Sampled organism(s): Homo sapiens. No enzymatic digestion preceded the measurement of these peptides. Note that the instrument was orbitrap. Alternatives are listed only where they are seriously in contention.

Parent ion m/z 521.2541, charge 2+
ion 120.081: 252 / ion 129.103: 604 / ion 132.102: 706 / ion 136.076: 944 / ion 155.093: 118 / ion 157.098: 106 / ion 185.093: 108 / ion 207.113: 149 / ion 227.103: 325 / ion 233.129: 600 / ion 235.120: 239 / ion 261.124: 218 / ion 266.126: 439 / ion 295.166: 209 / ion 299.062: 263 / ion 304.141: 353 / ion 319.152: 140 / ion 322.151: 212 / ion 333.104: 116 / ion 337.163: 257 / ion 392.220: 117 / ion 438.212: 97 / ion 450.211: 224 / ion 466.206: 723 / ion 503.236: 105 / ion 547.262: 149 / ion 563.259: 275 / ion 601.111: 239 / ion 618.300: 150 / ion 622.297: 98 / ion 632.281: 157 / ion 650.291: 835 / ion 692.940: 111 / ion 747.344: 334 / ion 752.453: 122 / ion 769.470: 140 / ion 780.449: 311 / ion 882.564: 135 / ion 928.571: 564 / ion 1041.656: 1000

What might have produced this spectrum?
1. SPHQAEPYL - very high, 99%

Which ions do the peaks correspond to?
132.102: y1
136.076: imm(Y)
157.098: a2
185.093: b2
295.166: y2
304.141: b3-H2O
322.151: b3
337.163: internal HQA
392.220: y3
450.211: b4
466.206: internal HQAE
503.236: b5-H2O
563.259: internal PHQAE
622.297: a6
632.281: b6-H2O
650.291: b6
747.344: b7

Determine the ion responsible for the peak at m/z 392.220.
m/z 392.220 is y3: the last 3 residues (PYL), charge 1+.